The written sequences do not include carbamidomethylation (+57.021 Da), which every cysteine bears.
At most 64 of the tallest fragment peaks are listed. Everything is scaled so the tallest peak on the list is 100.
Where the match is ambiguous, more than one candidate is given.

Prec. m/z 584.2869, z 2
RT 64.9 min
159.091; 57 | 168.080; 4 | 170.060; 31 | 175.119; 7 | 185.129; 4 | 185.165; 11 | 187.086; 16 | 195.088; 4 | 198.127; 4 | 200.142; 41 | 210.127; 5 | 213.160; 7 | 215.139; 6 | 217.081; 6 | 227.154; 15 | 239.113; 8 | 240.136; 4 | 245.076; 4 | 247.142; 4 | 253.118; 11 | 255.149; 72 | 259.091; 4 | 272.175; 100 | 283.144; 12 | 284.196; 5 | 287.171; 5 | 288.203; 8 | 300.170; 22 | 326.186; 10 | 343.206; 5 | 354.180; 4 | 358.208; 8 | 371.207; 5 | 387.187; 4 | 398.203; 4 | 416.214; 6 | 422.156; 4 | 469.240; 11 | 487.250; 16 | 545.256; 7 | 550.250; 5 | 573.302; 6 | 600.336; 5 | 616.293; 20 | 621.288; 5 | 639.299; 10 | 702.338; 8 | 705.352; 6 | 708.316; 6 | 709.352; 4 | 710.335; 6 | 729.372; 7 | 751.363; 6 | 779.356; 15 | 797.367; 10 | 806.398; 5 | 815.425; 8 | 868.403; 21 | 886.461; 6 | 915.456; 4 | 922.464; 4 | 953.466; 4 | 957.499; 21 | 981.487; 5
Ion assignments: 175.12 y(1) +R, 709.35 y(6), 621.29 y(5)-NH3, 215.14 a(2)
Possible peptides:
1) ELTDAFSQTR, 50%

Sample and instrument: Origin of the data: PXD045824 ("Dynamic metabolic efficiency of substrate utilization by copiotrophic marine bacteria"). Species in the dataset: Alteromonas macleodii and Ruegeria pomeroyi DSS-3. The sample: strain: DSS-3; material: cells; medium: glucose + acetate. For digestion, trypsin was used. For these measurements the instrument was Orbitrap Fusion.